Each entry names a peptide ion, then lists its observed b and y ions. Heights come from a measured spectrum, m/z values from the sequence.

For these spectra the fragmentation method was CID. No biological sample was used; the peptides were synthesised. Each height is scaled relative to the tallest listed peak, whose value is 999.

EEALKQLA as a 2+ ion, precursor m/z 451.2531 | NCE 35
203.139  95 y2
259.092  71 b2
286.692  24 y5++
322.211  95 y6++
330.130  48 b3
331.198  190 y3
350.187  24 b6++
386.732  48 y7++
406.729  238 b7++
443.214  999 b4
459.293  761 y4
572.377  143 y5
643.414  190 y6

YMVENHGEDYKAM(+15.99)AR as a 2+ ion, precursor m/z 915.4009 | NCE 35
295.111  95 b2
464.229  95 y4
500.232  95 y8++
528.743  143 y9++
538.211  48 b9++
592.324  48 y5
597.272  95 y10++
637.265  143 b5
654.294  285 y11++
683.790  48 b11++
755.387  999 y6
768.349  523 y13++
774.324  238 b6
828.345  48 b14++
831.345  143 b7
833.869  238 y14++
870.414  380 y7
960.388  95 b8
999.456  48 y8
1056.478  380 y9
1075.415  571 b9
1193.537  238 y10
1307.580  95 y11
1366.573  95 b11

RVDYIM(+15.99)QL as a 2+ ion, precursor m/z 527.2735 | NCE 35
260.160  312 y2
371.204  125 b3
397.697  687 b6++
407.196  531 y3
461.726  905 b7++
520.280  62 y4
534.267  156 b4
647.351  999 b5
683.343  62 y5
794.387  937 b6
922.445  312 b7

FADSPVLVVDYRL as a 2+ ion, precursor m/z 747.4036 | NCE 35
219.113  30 b2
288.203  70 y2
334.140  70 b3
421.172  240 b4
451.266  569 y3
518.225  40 b5
537.321  110 y9++
566.293  659 y4
580.837  100 y10++
617.293  220 b6
638.351  40 y11++
665.362  999 y5
673.869  50 y12++
681.856  729 b12++
730.377  330 b7
764.430  589 y6
829.445  609 b8
877.514  370 y7
928.514  410 b9
976.583  90 y8
1043.541  300 b10
1073.635  909 y9
1160.667  140 y10
1206.604  80 b11
1275.694  200 y11

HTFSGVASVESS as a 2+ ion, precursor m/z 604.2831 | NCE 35
193.082  90 y2
239.114  10 b2
322.124  140 y3
386.182  30 b3
394.190  20 b8++
421.193  90 y4
443.725  100 b9++
473.214  50 b4
508.225  529 y5
530.236  40 b5
551.762  999 b11++
579.262  210 y6
629.304  310 b6
700.341  300 b7
735.352  20 y8
787.373  240 b8
822.384  40 y9
886.442  460 b9
1015.484  490 b10
1102.516  10 b11

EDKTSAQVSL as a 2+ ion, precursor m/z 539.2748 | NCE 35
219.134  999 y2
245.077  67 b2
318.202  333 y3
373.172  50 b3
380.677  33 b7++
417.240  50 y8++
430.211  183 b8++
446.261  300 y4
473.727  749 b9++
474.219  300 b4
474.753  83 y9++
517.298  316 y5
561.251  33 b5
604.330  83 y6
632.289  150 b6
705.378  50 y7
760.347  266 b7
833.473  50 y8
859.416  766 b8
946.448  83 b9
948.500  17 y9

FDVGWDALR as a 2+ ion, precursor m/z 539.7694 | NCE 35
175.119  110 y1
263.103  320 b2
288.203  80 y2
330.677  20 y5++
359.240  100 y3
362.171  160 b3
408.722  280 y7++
419.193  90 b4
466.235  20 y8++
474.267  470 y4
605.272  160 b5
660.346  320 y5
717.368  999 y6
720.299  90 b6
791.336  30 b7
816.436  579 y7
904.420  70 b8
931.463  60 y8

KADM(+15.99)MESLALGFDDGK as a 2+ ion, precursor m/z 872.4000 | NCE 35
315.166  166 b3
319.161  233 y3
411.703  33 y8++
434.188  233 y4
576.283  67 y11++
581.257  166 y5
582.275  67 b11++
593.242  67 b5
638.278  999 y6
641.803  67 y12++
655.810  67 b12++
713.323  100 b13++
715.321  100 y13++
722.285  233 b6
751.362  699 y7
770.837  33 b14++
772.834  200 y14++
799.347  100 b15++
808.353  266 y15++
809.317  200 b7
822.399  699 y8
922.401  300 b8
935.483  200 y9
993.438  333 b9
1022.515  566 y10
1106.522  699 b10
1151.558  333 y11
1163.543  166 b11
1282.598  200 y12
1310.612  200 b12
1425.639  300 b13
1429.634  333 y13
1540.666  366 b14
1544.661  133 y14
1597.687  100 b15
1615.698  166 y15

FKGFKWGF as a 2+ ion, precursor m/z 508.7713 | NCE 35
166.086  190 y1
223.108  20 y2
276.171  230 b2
333.192  50 b3
397.721  20 b6++
409.187  40 y3
426.232  250 b7++
435.237  250 y7++
480.261  50 b4
537.282  50 y4
608.355  50 b5
684.350  60 y5
741.372  999 y6
794.435  20 b6
851.456  529 b7
869.467  20 y7

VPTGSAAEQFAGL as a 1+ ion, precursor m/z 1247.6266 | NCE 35
513.267  40 b6
535.287  30 y5
584.304  70 b7
664.330  20 y6
713.346  240 b8
735.367  30 y7
806.404  60 y8
841.405  380 b9
893.436  20 y9
950.458  80 y10
988.473  609 b10
1051.505  90 y11
1059.510  999 b11
1116.532  350 b12
1148.558  220 y12

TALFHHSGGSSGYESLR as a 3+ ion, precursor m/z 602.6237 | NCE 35
173.092  20 b2
175.119  10 y1
285.655  30 b5++
286.176  60 b3
334.174  10 y5++
354.185  10 b6++
375.235  120 y3
397.701  30 b7++
406.201  30 y7++
426.212  30 b8++
433.245  20 b4
454.722  60 b9++
498.238  70 b10++
504.278  190 y4
541.754  60 b11++
550.254  30 y11++
570.303  120 b5
618.784  130 y12++
651.797  90 b13++
667.341  130 y5
687.313  300 y13++
707.362  80 b6
716.318  90 b14++
724.362  260 y6
759.834  20 b15++
760.847  599 y14++
794.394  20 b7
811.394  150 y7
817.390  999 y15++
852.908  60 y16++
898.427  40 y8
908.437  20 b9
955.448  40 y9
995.469  10 b10
1012.469  60 y10
1099.501  60 y11
1236.560  40 y12